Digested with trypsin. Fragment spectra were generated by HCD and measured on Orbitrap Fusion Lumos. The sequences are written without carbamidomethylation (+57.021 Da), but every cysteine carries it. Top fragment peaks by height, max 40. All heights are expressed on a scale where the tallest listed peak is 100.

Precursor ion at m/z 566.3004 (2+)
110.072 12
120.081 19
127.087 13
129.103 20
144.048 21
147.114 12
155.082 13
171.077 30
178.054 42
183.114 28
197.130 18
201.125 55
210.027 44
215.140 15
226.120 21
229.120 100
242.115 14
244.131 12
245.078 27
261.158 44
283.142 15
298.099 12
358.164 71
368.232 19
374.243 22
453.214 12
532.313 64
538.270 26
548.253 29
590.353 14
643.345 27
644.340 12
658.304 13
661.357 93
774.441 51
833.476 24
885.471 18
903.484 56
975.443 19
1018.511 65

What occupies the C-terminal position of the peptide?
Lysine (K)

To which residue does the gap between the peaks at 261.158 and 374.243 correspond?
The match is leucine or isoleucine (L/I): gap 113.085, residue mass 113.084.

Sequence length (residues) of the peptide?
The peptide is 10 residues long.

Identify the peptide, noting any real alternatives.
* LN(deam)EIEGTLNK | high, 99%

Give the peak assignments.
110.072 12 unassigned
120.081 19 unassigned
127.087 13 unassigned
129.103 20 y1-H2O
144.048 21 unassigned
147.114 12 y1
155.082 13 unassigned
171.077 30 unassigned
178.054 42 unassigned
183.114 28 unassigned
197.130 18 int. TL-H2O
201.125 55 a2
210.027 44 unassigned
215.140 15 int. TL
226.120 21 unassigned
229.120 100 b2
242.115 14 unassigned
244.131 12 y2-NH3
245.078 27 int. N(deam)E
261.158 44 y2
283.142 15 unassigned
298.099 12 unassigned
358.164 71 b3
368.232 19 unassigned
374.243 22 y3
453.214 12 unassigned
532.313 64 y5
538.270 26 unassigned
548.253 29 unassigned
590.353 14 unassigned
643.345 27 y6-H2O
644.340 12 unassigned
658.304 13 unassigned
661.357 93 y6
774.441 51 y7
833.476 24 unassigned
885.471 18 y8-H2O
903.484 56 y8
975.443 19 unassigned
1018.511 65 y9

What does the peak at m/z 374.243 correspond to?
The ion at m/z 374.243 is y3, corresponding to the last 3 residues (LNK), charge 1+.

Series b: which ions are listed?
b2 and b3.